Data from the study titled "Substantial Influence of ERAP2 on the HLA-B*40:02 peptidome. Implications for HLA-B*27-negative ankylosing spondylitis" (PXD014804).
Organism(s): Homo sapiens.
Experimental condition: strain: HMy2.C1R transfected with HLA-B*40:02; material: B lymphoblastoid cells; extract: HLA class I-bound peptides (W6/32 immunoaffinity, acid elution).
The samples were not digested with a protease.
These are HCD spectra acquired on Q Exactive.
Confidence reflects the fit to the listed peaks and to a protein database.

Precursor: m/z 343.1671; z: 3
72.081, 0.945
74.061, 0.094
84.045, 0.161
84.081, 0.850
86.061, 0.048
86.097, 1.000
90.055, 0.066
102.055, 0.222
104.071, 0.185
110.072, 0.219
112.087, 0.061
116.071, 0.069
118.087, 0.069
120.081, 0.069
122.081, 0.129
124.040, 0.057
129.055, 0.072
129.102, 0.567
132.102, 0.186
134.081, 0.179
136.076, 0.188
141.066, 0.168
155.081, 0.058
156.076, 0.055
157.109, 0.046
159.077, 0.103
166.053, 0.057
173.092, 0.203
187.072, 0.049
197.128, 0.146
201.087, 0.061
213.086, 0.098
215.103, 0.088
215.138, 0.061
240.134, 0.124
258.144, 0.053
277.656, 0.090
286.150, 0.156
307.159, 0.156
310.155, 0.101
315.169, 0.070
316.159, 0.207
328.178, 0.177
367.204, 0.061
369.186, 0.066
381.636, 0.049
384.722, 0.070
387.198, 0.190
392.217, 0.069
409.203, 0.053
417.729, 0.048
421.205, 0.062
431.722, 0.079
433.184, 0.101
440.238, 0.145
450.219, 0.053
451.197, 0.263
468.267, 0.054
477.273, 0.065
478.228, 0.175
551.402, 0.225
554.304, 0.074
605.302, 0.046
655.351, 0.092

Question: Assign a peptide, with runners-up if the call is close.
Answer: KEYGVREM[Oxidation] (confidence 99%)

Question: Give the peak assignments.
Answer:
imm V 72.081
imm E-H2O 84.045
imm K-NH3 84.081
imm E 102.055
imm R-NH3 112.087
imm Y 136.076
y1 166.053
b2-H2O 240.134
b2 258.144
b6++ 367.204
y3-CH4SO 387.198
b3 421.205
b7++ 431.722
y3-H2O 433.184
y3 451.197
b4 478.228

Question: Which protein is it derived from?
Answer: Dedicator of cytokinesis protein 2 (DOCK2, Q92608), residues 1615 to 1622.

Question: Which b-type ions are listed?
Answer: b2, b3, b4, b6 and b7.

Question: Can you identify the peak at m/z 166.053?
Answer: m/z 166.053 is labelled y1, which refers to the last residue (M), charge 1+.